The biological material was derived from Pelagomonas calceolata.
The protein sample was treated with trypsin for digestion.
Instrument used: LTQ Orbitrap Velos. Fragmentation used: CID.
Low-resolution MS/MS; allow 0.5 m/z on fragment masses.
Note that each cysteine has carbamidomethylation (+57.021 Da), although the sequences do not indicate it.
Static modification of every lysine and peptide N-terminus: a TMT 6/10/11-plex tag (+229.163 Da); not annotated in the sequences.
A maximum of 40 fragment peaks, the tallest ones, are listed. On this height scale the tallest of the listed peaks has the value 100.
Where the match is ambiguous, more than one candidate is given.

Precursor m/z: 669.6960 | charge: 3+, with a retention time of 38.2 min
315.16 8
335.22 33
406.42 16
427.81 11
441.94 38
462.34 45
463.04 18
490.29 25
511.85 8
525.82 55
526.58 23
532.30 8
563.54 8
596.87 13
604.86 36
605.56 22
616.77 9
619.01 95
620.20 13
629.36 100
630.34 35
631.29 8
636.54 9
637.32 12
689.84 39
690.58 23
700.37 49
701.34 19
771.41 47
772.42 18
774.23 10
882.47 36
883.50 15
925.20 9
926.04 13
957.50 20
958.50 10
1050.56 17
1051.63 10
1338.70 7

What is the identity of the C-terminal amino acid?
R = arginine.

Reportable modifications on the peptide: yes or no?
No, none.

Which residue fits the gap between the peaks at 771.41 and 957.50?
They sit 186.09 apart, and that matches tryptophan (W) (residue mass 186.08).

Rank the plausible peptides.
ARPDAAAPAWAAPAQASR
Estimated confidence: 99%
Competing matches: -

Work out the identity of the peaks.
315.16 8 unassigned
335.22 33 b4++
406.42 16 b6++
427.81 11 unassigned
441.94 38 b7++
462.34 45 unassigned
463.04 18 unassigned
490.29 25 b8++
511.85 8 unassigned
525.82 55 b9++
526.58 23 unassigned
532.30 8 y5
563.54 8 y11++
596.87 13 unassigned
604.86 36 unassigned
605.56 22 unassigned
616.77 9 unassigned
619.01 95 b10++
620.20 13 unassigned
629.36 100 y6
630.34 35 y6 isotope
631.29 8 unassigned
636.54 9 unassigned
637.32 12 unassigned
689.84 39 b12++
690.58 23 unassigned
700.37 49 y7
701.34 19 y7 isotope
771.41 47 y8
772.42 18 y8 isotope
774.23 10 b14++
882.47 36 b7
883.50 15 b7 isotope
925.20 9 unassigned
926.04 13 unassigned
957.50 20 y9
958.50 10 y9 isotope
1050.56 17 b9
1051.63 10 b9 isotope
1338.70 7 y14

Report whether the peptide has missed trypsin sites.
The peptide contains none.